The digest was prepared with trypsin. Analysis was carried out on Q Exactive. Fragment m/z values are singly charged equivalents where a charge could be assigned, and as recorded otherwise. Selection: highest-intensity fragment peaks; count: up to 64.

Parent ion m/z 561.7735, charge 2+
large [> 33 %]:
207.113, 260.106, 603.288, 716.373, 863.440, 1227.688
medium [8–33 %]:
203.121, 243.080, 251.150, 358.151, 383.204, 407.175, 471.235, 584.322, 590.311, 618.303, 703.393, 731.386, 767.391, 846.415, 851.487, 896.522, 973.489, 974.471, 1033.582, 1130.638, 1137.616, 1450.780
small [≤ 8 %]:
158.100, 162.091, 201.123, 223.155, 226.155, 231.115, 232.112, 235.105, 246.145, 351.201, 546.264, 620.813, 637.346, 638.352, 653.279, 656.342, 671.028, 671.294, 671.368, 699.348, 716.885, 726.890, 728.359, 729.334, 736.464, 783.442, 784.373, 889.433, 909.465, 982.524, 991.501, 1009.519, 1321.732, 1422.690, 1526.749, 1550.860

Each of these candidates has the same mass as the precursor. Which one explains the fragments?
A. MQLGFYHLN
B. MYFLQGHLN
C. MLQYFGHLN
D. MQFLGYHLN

Option: D; peptide: MQFLGYHLN. b and y ions that find a matching peak: 6 for A, 3 for B, 3 for C and 9 for D.

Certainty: 0.99
Matched peaks: 246.15 y2, 383.20 y3, 546.26 y4, 603.29 y5, 716.37 y6, 863.44 y7, 991.50 y8, 260.11 b2, 407.18 b3, 699.35 y6-17, 846.42 y7-17, 974.47 y8-17, 243.08 b2-17, 232.11 a2, 223.16 internal-HL-28, 251.15 internal-HL, 358.15 internal-GYH, 471.24 internal-LGYH